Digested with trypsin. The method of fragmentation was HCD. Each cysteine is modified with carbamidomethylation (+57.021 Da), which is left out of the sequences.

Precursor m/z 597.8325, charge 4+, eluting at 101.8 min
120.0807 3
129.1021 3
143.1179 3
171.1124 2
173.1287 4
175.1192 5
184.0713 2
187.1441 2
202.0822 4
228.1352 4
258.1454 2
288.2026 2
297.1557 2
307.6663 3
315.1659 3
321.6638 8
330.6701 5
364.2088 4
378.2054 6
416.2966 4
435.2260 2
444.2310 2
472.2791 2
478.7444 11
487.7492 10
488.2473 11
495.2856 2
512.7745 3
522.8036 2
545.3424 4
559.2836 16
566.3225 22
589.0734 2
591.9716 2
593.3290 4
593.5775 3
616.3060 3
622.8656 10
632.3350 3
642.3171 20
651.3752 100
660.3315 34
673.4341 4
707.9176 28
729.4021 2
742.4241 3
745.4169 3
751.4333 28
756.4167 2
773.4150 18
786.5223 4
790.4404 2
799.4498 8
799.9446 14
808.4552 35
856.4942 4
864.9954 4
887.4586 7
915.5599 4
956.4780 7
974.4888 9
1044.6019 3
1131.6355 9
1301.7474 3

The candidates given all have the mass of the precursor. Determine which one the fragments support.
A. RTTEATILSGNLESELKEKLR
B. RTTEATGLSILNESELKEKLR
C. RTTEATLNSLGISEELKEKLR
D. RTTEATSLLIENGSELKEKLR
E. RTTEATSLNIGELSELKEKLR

(C)

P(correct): 0.99
Peak identities:
  651.3752 y11 2+
  808.4552 y14 2+
  660.3315 b6
  707.9176 y12 2+
  751.4333 y13 2+
  566.3225 y9 2+
  642.3171 b6-H2O
  773.4150 b7
  559.2836 b5
  799.9446 y14-NH3 2+
  478.7444 b9-H2O 2+
  488.2473 b4
  487.7492 b9 2+
  622.8656 y10 2+
  1131.6355 y9
  974.4888 b9
  321.6638 b6-H2O 2+
  799.4498 y14-H2O 2+
  956.4780 b9-H2O
  887.4586 b8
  378.2054 b7-H2O 2+
  330.6701 b6 2+
  175.1192 y1
  864.9954 y15 2+
  673.4341 y5
  545.3424 y4
  786.5223 y6
  915.5599 y7
  202.0822 int. NS
  228.1352 int. LN
  593.3290 precursor-H2O 4+
  416.2966 y3
  745.4169 a7
  143.1179 int. LG-CO
  1301.7474 y11
  632.3350 a6
  315.1659 int. LNS
  593.5775 precursor-NH3 4+
  1044.6019 y8
  742.4241 y13-H2O 2+
  258.1454 int. KE
  297.1557 int. LNS-H2O
  444.2310 b8 2+
  184.0713 int. NS-H2O
  522.8036 y8 2+
  171.1124 int. LG
  435.2260 b8-H2O 2+
  472.2791 y12 3+
  288.2026 y2